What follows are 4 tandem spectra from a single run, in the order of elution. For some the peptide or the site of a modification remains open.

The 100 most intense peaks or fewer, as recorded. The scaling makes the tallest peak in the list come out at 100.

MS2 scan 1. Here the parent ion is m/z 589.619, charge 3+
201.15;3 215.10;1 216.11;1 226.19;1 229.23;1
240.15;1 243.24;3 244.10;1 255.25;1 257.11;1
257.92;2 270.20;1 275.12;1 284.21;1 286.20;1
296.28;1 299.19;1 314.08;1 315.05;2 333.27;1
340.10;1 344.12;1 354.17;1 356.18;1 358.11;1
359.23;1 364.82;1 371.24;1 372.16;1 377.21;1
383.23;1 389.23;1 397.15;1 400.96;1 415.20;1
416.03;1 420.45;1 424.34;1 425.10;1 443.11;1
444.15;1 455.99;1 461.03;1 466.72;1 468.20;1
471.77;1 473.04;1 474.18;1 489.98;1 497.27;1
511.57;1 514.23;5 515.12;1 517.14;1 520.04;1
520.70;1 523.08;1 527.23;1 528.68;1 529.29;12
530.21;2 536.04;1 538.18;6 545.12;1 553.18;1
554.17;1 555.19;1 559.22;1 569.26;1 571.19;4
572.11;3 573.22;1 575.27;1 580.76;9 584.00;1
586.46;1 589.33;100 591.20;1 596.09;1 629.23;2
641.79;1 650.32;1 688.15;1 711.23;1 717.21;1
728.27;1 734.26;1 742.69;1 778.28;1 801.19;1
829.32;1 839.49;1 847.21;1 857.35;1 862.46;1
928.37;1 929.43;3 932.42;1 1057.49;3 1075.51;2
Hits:
- AT[-18.0106]GAGQQDQAEVDPNKR [fairly high, 85%]
Calculated monoisotopic mass: 1765.8343 Da
Explained intensity: 13%
Bond coverage: 11 of 16
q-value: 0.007
Protein: Dihydrolipoyllysine-residue acetyltransferase component of pyruvate dehydrogenase complex (pdhC, P21883)
Position in protein: 123-139
Order not fixed by the main ion series: A1-T2, G3-A4, P14-R17
Assignments:
* 257.92 = y4++
* 286.20 = y2-NH3
* 315.05 = y5++
* 340.10 = b5
* 468.20 = b6
* 514.23 = y4
* 515.12 = y4 M+1
* 528.68 = y9++
* 538.18 = y15+++
* 596.09 = b7
* 629.23 = y5
* 711.23 = b8
* 728.27 = y6
* 742.69 = y13++
* 857.35 = y7
* 928.37 = y8

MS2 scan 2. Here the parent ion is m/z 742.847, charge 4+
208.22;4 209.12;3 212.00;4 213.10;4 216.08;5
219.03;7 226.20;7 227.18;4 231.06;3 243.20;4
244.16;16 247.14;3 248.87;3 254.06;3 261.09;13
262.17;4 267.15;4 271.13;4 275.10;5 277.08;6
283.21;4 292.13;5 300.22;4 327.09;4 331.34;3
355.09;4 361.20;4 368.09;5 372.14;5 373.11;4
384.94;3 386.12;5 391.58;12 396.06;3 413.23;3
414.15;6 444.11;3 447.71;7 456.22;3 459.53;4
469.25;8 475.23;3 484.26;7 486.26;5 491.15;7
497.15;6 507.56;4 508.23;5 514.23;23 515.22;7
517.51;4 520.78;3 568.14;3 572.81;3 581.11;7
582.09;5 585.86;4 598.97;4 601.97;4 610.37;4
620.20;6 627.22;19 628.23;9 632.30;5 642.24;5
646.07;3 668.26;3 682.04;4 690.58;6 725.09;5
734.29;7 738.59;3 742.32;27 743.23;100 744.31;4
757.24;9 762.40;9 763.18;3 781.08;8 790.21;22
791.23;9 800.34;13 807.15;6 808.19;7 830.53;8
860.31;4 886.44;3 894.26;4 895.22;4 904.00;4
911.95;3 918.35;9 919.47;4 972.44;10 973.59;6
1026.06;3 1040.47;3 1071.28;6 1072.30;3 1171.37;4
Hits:
- NRNEIYKNEFVFNEFEHHETENK as its M+1 isotope [low, 45%]
- NRNEIYKN[+0.9840]EFVFNEFEHHETENK [very low, 20%]
- NRNEIYKNEFVFN[+0.9840]EFEHHETENK [very low, 15%]
Protein: Uncharacterized protein YddK (yddK, P96648)
Position in protein: 60-82
Assignments under the best match:
* 254.06 = b2-NH3
* 261.09 = y2
* 271.13 = b2
* 368.09 = b3-NH3
* 372.14 = y3-H2O
* 447.71 = y7++
* 491.15 = y4
* 497.15 = b4-NH3
* 514.23 = b4
* 515.22 = b4 M+1
* 581.11 = b9++
* 585.86 = y9++
* 620.20 = y5
* 627.22 = b5
* 628.23 = b5 M+1
* 757.24 = y6
* 790.21 = b6
* 791.23 = b6 M+1
* 830.53 = y13++
* 894.26 = y7
* 904.00 = y14++
* 918.35 = b7
* 919.47 = b7 M+1

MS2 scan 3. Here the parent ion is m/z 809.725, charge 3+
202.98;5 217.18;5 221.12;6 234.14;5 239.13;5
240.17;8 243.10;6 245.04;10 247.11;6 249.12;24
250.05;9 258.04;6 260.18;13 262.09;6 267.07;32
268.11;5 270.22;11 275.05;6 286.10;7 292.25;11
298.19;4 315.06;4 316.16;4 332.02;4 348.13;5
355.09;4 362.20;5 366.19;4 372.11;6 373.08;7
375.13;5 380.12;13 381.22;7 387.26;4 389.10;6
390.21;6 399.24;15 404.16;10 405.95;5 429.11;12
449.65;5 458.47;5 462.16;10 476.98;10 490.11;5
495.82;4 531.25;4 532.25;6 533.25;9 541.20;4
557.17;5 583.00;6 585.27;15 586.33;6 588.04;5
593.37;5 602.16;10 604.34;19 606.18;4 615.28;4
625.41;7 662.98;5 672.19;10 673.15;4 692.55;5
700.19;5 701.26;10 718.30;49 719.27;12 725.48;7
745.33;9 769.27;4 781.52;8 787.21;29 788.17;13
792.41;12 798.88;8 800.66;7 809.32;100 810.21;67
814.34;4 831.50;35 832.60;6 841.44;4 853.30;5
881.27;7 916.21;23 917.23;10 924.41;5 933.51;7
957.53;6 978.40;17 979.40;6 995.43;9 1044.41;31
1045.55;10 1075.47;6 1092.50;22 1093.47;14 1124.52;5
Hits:
- K[+70.0419]AEWSDEQYQNFINAETKR [medium, 80%]
Assignments:
* 267.07 = y4++
* 270.22 = b2
* 399.24 = b3
* 404.16 = y3
* 533.25 = y4
* 585.27 = b4
* 604.34 = y5
* 672.19 = b5
* 673.15 = b5 M+1
* 692.55 = y11++
* 718.30 = y6
* 719.27 = y6 M+1
* 725.48 = b11++
* 769.27 = b6-H2O
* 787.21 = b6
* 788.17 = b6 M+1
* 798.88 = b12++
* 831.50 = y7
* 832.60 = y7 M+1
* 916.21 = b7
* 917.23 = b7 M+1
* 978.40 = y8
* 979.40 = y8 M+1
* 1044.41 = b8
* 1045.55 = b8 M+1
* 1092.50 = y9
* 1093.47 = y9 M+1

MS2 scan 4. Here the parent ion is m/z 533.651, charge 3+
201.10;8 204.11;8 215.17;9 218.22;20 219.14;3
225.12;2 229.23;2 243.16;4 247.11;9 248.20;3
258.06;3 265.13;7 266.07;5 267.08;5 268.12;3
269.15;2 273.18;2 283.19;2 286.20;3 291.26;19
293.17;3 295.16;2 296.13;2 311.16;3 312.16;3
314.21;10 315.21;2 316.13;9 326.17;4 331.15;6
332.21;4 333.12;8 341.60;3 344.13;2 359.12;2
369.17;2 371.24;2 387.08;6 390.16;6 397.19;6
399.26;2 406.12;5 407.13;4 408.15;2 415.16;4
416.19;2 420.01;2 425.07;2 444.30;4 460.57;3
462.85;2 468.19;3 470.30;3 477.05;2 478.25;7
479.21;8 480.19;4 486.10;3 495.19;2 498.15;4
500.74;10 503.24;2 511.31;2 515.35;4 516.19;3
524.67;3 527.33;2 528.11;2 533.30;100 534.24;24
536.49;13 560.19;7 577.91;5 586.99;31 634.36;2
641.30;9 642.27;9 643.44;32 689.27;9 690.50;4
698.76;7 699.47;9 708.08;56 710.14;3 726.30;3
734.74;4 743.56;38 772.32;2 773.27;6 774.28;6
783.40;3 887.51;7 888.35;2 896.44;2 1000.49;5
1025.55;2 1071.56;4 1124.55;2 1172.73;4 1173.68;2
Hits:
- LAELTALK[+70.0419]EGLVSGK [low, 40%]
Assignments:
* 204.11 = y2
* 273.18 = y3-H2O
* 286.20 = a3
* 291.26 = y3
* 296.13 = b3-H2O
* 314.21 = b3
* 390.16 = y4
* 444.30 = y8++
* 500.74 = y9++
* 503.24 = y5
* 536.49 = y10++
* 560.19 = y6
* 577.91 = y11-H2O++
* 586.99 = y11++
* 643.44 = y12++
* 689.27 = y7
* 708.08 = y13++
* 743.56 = y14++
* 887.51 = y8
* 888.35 = y8 M+1
* 1000.49 = y9
* 1071.56 = y10
* 1172.73 = y11
* 1173.68 = y11 M+1

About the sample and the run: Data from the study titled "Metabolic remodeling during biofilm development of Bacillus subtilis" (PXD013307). Biological source: Bacillus subtilis subsp. subtilis NCIB 3610 = ATCC 6051 = DSM 10. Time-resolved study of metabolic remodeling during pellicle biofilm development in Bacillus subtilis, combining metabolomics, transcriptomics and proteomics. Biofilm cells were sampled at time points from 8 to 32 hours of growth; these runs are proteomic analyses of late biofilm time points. Recorded for this sample: strain: NCIB 3610; material: pellicle biofilm cells; time: 28 h. The proteins were cleaved with trypsin. For these spectra the fragmentation method was HCD. Expect fragment mass errors of up to 0.5 m/z.